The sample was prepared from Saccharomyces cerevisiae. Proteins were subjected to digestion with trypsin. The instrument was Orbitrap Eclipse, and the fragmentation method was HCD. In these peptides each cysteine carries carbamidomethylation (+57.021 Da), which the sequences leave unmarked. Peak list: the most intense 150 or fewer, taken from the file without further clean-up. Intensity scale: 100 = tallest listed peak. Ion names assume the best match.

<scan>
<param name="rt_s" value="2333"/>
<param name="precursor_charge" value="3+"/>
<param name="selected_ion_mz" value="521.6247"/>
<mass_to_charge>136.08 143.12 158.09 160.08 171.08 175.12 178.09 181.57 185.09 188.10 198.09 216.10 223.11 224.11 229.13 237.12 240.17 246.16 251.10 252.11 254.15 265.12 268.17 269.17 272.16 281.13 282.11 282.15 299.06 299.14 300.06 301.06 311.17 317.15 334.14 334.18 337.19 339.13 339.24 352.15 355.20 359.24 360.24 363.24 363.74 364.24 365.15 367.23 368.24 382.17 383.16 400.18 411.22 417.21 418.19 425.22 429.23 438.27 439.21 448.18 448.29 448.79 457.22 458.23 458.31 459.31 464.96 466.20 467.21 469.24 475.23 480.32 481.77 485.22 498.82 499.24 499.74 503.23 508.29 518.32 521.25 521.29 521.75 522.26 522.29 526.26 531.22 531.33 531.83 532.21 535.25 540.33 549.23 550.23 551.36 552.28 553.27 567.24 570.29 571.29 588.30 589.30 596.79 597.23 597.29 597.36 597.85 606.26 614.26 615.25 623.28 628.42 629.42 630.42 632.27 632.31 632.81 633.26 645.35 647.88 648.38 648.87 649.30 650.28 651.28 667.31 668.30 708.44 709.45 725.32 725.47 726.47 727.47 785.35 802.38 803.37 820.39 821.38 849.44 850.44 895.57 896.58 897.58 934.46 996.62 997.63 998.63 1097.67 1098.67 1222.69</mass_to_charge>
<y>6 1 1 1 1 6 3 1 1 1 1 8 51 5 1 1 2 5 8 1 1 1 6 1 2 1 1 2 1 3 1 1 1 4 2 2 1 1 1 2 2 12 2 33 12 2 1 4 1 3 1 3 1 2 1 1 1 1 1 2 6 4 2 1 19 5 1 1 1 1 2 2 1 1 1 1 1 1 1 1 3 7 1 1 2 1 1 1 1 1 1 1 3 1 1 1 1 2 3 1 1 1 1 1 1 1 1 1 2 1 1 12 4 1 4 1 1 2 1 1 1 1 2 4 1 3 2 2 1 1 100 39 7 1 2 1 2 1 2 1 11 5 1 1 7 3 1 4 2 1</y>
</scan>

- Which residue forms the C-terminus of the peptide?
  That is arginine (R).

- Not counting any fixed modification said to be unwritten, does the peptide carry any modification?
  Yes, it has acetylation on K7 and acetylation on K9.

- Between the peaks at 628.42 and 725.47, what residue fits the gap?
  They sit 97.05 apart, and that matches proline (P) (residue mass 97.05).

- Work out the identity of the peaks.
  y1 +R	175.12
y2 +A	246.16
y3 +I	359.24
y4 +V	458.31
y5 +K[Acetyl]	628.42
y6 +P	725.47
y6++	363.24
y7 +K[Acetyl]	895.57
y7++	448.29
y8 +T	996.62
y8++	498.82
y9 +T	1097.67
b2 +SY	251.10
b3 +T	352.15
b4 +N	466.20
b5 +T	567.24
y1-NH3	158.09
y2-NH3	229.13
y6-NH3	708.44
y9-H2O++	540.33
y10-H2O++	597.36
y11-H2O++	647.88
b3-H2O	334.14
b4-H2O	448.18
b5-H2O	549.23
b6-H2O	650.28
b7-H2O	820.39
a2	223.11
internal TN-CO	188.10
internal TN-H2O	198.09
internal TN	216.10
internal YT-CO	237.12
internal K[Acetyl]P-CO	240.17
internal TK[Acetyl]-H2O	254.15
internal YT	265.12
internal K[Acetyl]P	268.17
internal TK[Acetyl]	272.16
internal TNT-H2O	299.14
internal TNT	317.15
internal PK[Acetyl]V	367.23
internal TNTT	418.19
internal K[Acetyl]PK[Acetyl]	438.27
internal PK[Acetyl]VI	480.32
internal PK[Acetyl]VIA	551.36
imm. Y	136.08
imm. K(ac)	143.12
a2 M+1	224.11
b2 M+1	252.11
internal K[Acetyl]P M+1	269.17
y3 M+1	360.24
y6++ M+1	363.74
y6++ M+2	364.24
internal PK[Acetyl]V M+1	368.24
y7++ M+1	448.79
y4 M+1	459.31
y10-H2O++ M+1	597.85
y5 M+1	629.42
y5 M+2	630.42
y11-H2O++ M+1	648.38
y11-H2O++ M+2	648.87
y6-NH3 M+1	709.45
y6 M+1	726.47
y6 M+2	727.47
b7-H2O M+1	821.38
y7 M+1	896.58
y7 M+2	897.58
y8 M+1	997.63
y8 M+2	998.63
y9 M+1	1098.67

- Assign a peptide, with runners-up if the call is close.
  {"SYTNTTK[Acetyl]PK[Acetyl]VIAR": 0.90}